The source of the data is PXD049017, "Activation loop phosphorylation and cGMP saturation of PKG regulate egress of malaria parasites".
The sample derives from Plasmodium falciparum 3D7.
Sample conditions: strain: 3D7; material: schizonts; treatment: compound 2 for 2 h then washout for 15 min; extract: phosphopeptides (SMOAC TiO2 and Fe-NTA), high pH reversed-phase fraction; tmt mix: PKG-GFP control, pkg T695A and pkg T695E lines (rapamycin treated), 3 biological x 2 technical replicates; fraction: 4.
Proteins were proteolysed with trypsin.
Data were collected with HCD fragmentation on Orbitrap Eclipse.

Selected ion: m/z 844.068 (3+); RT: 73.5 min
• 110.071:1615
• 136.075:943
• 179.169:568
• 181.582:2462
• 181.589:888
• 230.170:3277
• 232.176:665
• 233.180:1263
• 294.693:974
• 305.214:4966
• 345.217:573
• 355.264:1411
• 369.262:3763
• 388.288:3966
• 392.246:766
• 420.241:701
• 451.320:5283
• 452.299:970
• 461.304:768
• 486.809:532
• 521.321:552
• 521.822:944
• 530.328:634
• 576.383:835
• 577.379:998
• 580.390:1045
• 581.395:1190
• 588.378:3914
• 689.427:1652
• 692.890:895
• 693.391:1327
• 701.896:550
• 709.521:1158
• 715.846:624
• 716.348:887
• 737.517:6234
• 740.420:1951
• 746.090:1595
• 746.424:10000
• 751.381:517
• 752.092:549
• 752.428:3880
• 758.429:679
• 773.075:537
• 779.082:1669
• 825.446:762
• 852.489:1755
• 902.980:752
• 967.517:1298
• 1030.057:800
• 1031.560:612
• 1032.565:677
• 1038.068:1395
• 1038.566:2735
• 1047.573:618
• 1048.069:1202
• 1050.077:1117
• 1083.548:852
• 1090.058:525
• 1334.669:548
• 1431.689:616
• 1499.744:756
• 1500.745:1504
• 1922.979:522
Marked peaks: 110.071 Imm-H, 136.075 Imm-Y, 294.693 y2++, 305.214 cleaved tag, 345.217 y3++, 369.262 b1++, 451.320 y1+, 452.299 b3-H3PO4++, 588.378 y2+, 689.427 y3+, 709.521 a1+, 737.517 b1+, 852.489 y4+, 967.517 y5+
Assignment: (+304.21)-K(+304.21)PS(+79.97)S(+79.97)S(+79.97)LDDYTHK(+304.21) 0.95
PTMs: a TMTpro tag on the N-terminus, a TMTpro tag on K1, phosphorylation on S3, phosphorylation on S4, phosphorylation on S5 and a TMTpro tag on K12 | Molecular formula: C83[13C]21H170N19[15N]6O40P3 | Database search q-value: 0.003 | Residues the ladder does not order: P2-D7